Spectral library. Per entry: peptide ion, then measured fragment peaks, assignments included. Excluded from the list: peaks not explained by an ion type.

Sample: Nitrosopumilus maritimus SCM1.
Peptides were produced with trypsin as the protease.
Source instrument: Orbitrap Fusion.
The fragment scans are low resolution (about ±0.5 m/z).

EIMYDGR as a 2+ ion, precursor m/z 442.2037
```
102.08	5 [a_1]
104.17	48 [Imm-M]
136.16	31 [Imm-Y]
158.15	5 [y_1-NH3]
175.19	9 [y_1]
215.23	82 [a_2]
225.15	7 [b_2-H2O]
232.22	80 [y_2]
243.15	11 [b_2]
321.24	6 [y_5++]
330.17	5 [y_3-NH3]
347.23	43 [y_3]
356.18	5 [b_3-H2O]
493.23	3 [y_4-NH3]
510.28	89 [y_4]
511.26	22 [y_4 isotope]
641.33	100 [y_5]
642.32	35 [y_5 isotope]
```
Certainty: 0.99